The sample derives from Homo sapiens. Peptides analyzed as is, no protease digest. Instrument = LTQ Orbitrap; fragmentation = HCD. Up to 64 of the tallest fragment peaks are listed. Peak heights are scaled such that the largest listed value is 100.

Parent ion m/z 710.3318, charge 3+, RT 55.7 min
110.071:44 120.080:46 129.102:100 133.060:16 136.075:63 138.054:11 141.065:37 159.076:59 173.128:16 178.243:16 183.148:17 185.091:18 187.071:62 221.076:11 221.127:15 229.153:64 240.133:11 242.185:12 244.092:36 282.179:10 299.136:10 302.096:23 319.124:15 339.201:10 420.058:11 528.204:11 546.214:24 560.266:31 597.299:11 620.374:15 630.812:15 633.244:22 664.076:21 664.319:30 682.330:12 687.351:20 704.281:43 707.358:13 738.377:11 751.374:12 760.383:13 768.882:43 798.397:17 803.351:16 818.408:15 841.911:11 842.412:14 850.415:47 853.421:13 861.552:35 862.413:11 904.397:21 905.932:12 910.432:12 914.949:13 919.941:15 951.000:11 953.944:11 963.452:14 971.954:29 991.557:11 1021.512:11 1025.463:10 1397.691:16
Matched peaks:
221.076	y2
546.214	y5
633.244	y6
704.281	y7
803.351	y8
904.397	y9
630.812	y12++
687.351	y13++
768.882	y14++
850.415	y15++
971.954	y17++
187.071	b2
302.096	b3
1025.463	b8
528.204	y5-H2O
905.932	y16-NH3++
963.452	y17-NH3++
159.076	a2
244.092	internal-DQ
110.071	H immonium
136.075	Y immonium
Shortlist:
1) GEDQYYLRVTTVASHTSDS, probability 99%
Mods: none | Chemical formula: C90H137N25O35 | Calculated mass: 2127.9709 Da | Error: +1.3 ppm | Share of listed intensity explained: 43% | Cleavages seen: 13 of 18 | Protein match: Clusterin (CLU, P10909) | Location: 378-396